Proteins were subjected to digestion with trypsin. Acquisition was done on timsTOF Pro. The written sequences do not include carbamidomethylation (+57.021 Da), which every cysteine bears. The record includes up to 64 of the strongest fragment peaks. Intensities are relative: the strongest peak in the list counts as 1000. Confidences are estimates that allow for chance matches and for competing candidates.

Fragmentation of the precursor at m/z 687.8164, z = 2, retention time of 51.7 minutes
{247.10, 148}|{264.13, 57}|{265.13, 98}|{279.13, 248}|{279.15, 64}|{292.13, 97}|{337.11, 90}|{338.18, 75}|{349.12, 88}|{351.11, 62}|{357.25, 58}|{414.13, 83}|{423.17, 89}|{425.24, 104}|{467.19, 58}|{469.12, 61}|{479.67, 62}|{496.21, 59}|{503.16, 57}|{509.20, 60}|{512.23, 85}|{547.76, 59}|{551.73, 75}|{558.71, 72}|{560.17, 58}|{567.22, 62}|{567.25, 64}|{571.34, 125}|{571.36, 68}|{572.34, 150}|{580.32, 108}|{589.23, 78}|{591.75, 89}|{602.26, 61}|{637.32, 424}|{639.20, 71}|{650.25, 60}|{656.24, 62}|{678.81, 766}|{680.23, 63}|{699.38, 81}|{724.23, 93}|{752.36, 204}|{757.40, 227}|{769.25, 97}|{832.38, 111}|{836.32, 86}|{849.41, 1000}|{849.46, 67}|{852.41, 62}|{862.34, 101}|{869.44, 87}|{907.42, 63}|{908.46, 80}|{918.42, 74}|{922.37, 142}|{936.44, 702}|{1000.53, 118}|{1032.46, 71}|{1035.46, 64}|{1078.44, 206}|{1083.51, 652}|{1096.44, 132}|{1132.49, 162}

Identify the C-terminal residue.
R, that is, arginine.

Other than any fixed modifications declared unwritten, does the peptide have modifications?
No reportable modification.

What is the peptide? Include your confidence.
- QYFSPDGIEYR [99%]

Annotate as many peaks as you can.
a(2) (264.13), b(2) (292.13), y(2) (338.18), b(4)-17 (509.20), int. PDGIE (512.23), y(5) (637.32), parent-18^2 (678.81), y(6) (752.36), y(7)-17 (832.38), y(7) (849.41), y(8)-18 (918.42), y(8) (936.44), y(9) (1083.51)

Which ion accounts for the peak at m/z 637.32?
The peak at m/z 637.32 is assigned to y(5), which represents the last 5 residues (GIEYR), charge 1+.

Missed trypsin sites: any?
Count: 0.

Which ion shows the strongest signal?
Ion: y(7). m/z: 849.41. Corresponds to the last 7 residues (PDGIEYR), charge 1+.

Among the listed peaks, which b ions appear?
b2.